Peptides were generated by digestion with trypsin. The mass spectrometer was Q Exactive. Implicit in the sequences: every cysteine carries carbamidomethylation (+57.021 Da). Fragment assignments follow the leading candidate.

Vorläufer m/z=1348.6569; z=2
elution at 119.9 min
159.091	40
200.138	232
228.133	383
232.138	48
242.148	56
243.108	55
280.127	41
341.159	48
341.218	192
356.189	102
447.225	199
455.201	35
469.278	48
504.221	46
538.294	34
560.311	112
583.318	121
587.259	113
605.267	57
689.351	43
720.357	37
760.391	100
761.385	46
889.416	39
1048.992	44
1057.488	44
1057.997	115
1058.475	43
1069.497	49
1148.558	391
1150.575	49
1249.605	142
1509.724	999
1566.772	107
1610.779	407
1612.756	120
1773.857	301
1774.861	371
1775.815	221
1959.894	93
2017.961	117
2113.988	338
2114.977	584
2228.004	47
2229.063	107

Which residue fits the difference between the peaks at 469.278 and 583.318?
A residue mass of 114.043, that of asparagine (N), matches the observed gap of 114.040.

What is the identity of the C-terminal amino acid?
R (arginine).

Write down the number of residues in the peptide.
Number of residues: 23.

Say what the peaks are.
232.14 y2, 447.23 y4, 560.31 y5, 689.35 y6, 760.39 y7, 1148.56 y10, 1249.61 y11, 1509.72 y13, 1610.78 y14, 1773.86 y15, 1959.89 y16, 2113.99 y18, 1057.49 y18++, 2228.00 y19, 228.13 b2, 341.22 b3, 469.28 b4, 583.32 b5, 1048.99 y18-NH3++, 720.36 b7-NH3, 1069.50 b9-NH3, 200.14 a2, 242.15 internal-IQ, 243.11 internal-QN, 341.16 internal-PGW, 356.19 internal-IQN, 455.20 internal-NPGW, 504.22 internal-PGWY, 605.27 internal-PGWYT, 159.09 immonium W, 1774.86 y15 isotope, 2114.98 y18 isotope

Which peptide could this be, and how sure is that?
NIIQNPGWYTPYTPYQAEISQGR (0.99)

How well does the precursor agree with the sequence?
The deviation from the calculated m/z of 1348.6588 is -1.4 ppm.

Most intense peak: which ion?
Identity of m/z 1509.724: y13 - the last 13 residues (PYTPYQAEISQGR), charge 1+.